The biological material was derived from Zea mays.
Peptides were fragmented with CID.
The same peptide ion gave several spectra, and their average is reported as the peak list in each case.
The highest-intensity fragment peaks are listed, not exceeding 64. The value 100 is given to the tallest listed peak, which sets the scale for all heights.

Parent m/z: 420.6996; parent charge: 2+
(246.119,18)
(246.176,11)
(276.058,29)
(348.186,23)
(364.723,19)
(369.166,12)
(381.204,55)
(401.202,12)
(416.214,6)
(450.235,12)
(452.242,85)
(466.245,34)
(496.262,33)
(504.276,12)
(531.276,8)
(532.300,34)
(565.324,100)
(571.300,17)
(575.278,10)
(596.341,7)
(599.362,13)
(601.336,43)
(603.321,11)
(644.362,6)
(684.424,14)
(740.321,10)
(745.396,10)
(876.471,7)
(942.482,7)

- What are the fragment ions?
  276.058 b2; 348.186 int(LAY); 381.204 y3; 452.242 y4; 565.324 y5

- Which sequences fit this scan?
  DC(+57.02)LAYAK (confidence 98%)

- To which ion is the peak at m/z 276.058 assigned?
  The peak at m/z 276.058 is the ion b2, which here means the first 2 residues (DC), charge 1+.